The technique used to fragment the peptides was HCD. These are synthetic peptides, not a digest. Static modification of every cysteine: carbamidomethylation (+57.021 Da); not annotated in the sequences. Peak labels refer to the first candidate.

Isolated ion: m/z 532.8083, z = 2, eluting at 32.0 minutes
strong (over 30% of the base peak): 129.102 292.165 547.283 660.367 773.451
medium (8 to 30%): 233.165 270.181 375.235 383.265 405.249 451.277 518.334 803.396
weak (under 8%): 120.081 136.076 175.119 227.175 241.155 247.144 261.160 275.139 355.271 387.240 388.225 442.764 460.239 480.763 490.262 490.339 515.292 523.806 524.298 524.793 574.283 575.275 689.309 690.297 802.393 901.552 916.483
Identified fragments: 175.12 [y1]; 375.24 [y3]; 490.26 [y4]; 547.28 [y5]; 660.37 [y6]; 773.45 [y7]; 901.55 [y8]; 451.28 [y8(2+)]; 292.17 [b2]; 405.25 [b3]; 518.33 [b4]; 442.76 [y8-NH3(2+)]; 275.14 [b2-NH3]; 387.24 [b3-H2O]; 388.23 [b3-NH3]; 490.34 [a4]; 523.81 [p-H2O(2+)]; 524.30 [p-NH3(2+)]; 227.18 [internal-LL]; 355.27 [internal-KLL]; 136.08 [Imm-Y]
Candidates, best first:
  YKLLGDLSR (prob. 99%)
Calculated mass: 1063.6026 Da
Explained intensity: 70%
Neutral mass: 1063.602 Da